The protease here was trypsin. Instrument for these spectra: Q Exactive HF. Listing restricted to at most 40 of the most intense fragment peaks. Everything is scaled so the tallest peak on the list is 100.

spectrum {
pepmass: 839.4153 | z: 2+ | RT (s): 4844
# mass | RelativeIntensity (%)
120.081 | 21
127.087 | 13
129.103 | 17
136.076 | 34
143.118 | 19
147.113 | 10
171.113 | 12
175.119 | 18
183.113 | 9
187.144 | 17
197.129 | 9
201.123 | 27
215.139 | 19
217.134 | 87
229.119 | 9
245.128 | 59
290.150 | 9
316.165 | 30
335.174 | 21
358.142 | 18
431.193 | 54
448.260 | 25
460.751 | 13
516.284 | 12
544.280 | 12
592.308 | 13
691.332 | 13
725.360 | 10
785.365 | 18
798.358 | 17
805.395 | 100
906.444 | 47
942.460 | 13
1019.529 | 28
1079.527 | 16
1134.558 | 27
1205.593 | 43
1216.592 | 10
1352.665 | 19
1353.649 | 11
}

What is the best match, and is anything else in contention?
EVPFADLTPMEIGMK
Match confidence: very strong
Alternative assignments: none in contention

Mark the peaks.
y1 147.113
y3 335.174
y4 448.260
y7 805.395
y8 906.444
y9 1019.529
y10 1134.558
y11 1205.593
y12 1352.665
y13(2+) 725.360
b2 229.119
b5 544.280
y1-18 129.103
a2 201.123
a5 516.284
int(IG-28) 143.118
int(IG) 171.113
int(LT-28) 187.144
int(VP) 197.129
int(LT) 215.139
int(PF-28) 217.134
int(PF) 245.128
int(PFA) 316.165
int(PME) 358.142
int(PFAD) 431.193
immonium F 120.081